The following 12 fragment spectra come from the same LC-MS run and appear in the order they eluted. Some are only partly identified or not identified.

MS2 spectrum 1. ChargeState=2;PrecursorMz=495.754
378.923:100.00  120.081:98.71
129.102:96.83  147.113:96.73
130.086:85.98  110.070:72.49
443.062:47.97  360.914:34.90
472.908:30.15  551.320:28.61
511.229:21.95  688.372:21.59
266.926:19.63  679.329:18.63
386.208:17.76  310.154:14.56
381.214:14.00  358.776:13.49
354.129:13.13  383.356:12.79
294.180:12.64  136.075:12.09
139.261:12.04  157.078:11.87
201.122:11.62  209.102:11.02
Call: NSTHAVSFK (0.98)
Chemical formula: C43H67N13O14
Calculated mass: 989.4930 Da
Explained peaks: {"y1": 147.113, "y2": 294.180, "y3": 381.214, "y5": 551.320, "y6": 688.372, "b5": 511.229, "y1-H2O": 129.102, "y1-NH3": 130.086, "y7-H2O++": 386.208, "int(HA)": 209.102, "immonium H": 110.070, "immonium F": 120.081}

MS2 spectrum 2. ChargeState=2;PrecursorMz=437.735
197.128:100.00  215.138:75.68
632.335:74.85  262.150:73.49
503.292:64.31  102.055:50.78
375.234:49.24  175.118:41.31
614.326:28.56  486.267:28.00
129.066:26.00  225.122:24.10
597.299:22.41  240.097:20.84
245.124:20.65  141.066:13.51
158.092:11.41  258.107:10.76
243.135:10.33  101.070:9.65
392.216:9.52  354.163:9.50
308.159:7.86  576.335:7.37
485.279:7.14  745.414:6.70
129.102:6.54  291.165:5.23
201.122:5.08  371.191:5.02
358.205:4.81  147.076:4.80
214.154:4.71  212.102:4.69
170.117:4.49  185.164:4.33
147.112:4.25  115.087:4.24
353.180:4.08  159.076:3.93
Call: ELEQLSR (0.95)
Chemical formula: C36H63N11O14
Calculated mass: 873.4556 Da
Explained peaks: {"y1": 175.118, "y2": 262.150, "y3": 375.234, "y4": 503.292, "y5": 632.335, "y6": 745.414, "b2": 243.135, "y1-NH3": 158.092, "y2-NH3": 245.124, "y3-NH3": 358.205, "y4-H2O": 485.279, "y4-NH3": 486.267, "y5-H2O": 614.326, "y5-NH3++": 308.159, "b2-H2O": 225.122, "b3-H2O": 354.163, "a1": 102.055, "a2": 215.138, "int(LS)": 201.122, "int(EQ-H2O)": 240.097, "int(EQ)": 258.107, "int(LEQ-H2O)": 353.180, "int(LEQ)": 371.191, "immonium Q": 101.070}

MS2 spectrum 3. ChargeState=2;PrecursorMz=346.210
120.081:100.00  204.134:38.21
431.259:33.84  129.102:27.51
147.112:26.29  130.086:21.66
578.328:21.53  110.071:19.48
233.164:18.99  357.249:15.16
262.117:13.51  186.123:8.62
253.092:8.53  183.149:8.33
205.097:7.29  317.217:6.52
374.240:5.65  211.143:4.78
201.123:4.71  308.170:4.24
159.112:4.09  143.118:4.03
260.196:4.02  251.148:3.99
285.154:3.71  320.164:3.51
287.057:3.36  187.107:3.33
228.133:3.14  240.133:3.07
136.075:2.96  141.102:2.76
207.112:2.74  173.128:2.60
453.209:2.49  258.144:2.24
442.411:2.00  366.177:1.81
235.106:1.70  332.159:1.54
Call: LFGGLGK (0.98)
Chemical formula: C33H54N8O8
Calculated mass: 690.4065 Da
Explained peaks: {"y1": 147.112, "y2": 204.134, "y3": 317.217, "y4": 374.240, "y5": 431.259, "y6": 578.328, "y1-H2O": 129.102, "y1-NH3": 130.086, "y2-H2O": 186.123, "y2-NH3": 187.107, "a2": 233.164, "int(FG)": 205.097, "int(GGL)": 228.133, "int(FGG)": 262.117, "int(GGLG)": 285.154, "immonium F": 120.081}

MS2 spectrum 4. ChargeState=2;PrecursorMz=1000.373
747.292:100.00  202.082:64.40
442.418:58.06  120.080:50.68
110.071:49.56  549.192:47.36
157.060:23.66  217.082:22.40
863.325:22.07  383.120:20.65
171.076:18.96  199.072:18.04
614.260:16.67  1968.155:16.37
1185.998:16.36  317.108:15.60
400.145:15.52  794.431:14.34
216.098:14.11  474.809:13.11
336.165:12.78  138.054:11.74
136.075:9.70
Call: unknown

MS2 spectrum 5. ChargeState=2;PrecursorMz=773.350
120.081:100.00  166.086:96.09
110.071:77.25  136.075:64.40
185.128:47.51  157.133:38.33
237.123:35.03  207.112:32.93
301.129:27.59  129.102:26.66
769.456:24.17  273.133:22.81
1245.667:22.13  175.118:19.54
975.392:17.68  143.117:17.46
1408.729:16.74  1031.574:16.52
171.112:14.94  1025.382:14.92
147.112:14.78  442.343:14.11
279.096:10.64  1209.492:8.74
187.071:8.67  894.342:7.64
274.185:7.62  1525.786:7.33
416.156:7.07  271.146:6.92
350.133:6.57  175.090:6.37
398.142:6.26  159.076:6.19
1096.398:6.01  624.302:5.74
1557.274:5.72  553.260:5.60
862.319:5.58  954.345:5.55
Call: not identified

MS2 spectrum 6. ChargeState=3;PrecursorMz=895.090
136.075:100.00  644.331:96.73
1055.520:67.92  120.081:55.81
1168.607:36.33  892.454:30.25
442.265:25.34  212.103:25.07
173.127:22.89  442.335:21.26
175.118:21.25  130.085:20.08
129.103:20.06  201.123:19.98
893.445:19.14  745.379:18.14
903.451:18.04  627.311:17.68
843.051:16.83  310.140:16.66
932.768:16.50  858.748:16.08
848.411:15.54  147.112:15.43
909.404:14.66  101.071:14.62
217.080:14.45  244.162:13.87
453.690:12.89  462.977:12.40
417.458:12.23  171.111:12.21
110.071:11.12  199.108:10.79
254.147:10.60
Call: none found

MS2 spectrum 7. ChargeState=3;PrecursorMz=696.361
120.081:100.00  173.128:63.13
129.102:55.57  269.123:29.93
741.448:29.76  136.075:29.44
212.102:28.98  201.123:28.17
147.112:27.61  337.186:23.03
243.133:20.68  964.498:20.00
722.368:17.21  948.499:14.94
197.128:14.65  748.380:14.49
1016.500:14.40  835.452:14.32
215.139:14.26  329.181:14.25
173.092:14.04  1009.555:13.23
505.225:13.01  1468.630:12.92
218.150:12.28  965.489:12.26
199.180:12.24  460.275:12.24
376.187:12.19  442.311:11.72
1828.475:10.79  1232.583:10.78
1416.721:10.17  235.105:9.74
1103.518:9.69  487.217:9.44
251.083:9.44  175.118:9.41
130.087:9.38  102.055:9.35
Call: SLGQTALALTDHGNMFAALR (0.75)
Explained peaks: {"y1": 175.118, "y9": 1016.500, "y11": 1232.583, "b2": 201.123, "a2": 173.128, "immonium F": 120.081}

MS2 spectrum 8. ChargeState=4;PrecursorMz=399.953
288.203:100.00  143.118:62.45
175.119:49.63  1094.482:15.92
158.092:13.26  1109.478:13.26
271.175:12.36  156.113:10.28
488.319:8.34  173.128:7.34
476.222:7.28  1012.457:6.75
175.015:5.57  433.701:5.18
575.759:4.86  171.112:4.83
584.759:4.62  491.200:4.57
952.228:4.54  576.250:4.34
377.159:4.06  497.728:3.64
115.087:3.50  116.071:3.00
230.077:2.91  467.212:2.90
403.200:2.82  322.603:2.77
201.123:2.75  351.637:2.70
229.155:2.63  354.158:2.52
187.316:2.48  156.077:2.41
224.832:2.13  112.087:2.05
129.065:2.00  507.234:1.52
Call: unassigned

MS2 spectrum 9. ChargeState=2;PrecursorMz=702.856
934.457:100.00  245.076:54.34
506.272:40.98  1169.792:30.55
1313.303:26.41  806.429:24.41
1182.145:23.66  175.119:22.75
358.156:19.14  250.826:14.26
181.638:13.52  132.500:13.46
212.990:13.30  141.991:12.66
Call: EDLIEIADSMLR (0.85)
Chemical formula: C59H101N15O22S
Calculated mass: 1403.6966 Da
Explained peaks: {"y1": 175.119, "y4": 506.272, "y8": 934.457, "b2": 245.076, "b3": 358.156}

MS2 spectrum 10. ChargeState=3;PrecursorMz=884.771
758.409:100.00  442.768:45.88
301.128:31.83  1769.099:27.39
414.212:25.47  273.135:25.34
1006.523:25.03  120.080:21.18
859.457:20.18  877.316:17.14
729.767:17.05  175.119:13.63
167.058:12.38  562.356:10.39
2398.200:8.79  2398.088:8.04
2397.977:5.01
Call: NWIIQDTESMVDLTFTPSAISQR (0.90)
Chemical formula: C116H182N30O39S
Calculated mass: 2651.2901 Da
Explained peaks: {"y1": 175.119, "y7": 758.409, "y8": 859.457, "y9": 1006.523, "b2": 301.128, "b3": 414.212, "a2": 273.135, "immonium F": 120.080}

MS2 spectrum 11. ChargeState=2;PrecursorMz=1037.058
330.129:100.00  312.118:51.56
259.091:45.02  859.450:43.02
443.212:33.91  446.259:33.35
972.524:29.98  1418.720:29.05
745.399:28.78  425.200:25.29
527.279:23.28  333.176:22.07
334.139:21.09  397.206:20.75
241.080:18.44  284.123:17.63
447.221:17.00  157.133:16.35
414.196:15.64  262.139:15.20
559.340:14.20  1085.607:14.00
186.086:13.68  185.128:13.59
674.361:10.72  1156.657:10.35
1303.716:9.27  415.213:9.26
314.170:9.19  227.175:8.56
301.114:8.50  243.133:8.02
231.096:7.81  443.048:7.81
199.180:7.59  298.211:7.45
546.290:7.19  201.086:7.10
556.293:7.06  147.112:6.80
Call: unassigned

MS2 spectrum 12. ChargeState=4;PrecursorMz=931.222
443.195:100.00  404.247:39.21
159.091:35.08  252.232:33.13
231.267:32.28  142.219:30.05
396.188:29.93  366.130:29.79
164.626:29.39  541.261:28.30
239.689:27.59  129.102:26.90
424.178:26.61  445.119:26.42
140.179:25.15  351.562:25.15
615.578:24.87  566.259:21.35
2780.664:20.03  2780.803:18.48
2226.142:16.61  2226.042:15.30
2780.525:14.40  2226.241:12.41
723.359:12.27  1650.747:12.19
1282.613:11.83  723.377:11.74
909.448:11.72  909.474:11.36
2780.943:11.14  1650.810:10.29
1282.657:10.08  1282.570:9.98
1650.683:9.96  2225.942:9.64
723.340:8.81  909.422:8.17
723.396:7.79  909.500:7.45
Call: no peptide assigned

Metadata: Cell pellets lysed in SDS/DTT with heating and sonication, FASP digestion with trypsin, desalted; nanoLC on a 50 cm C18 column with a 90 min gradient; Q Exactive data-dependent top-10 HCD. Sample details: material: cell pellet. The peptides result from digestion with trypsin. Source instrument: Q Exactive.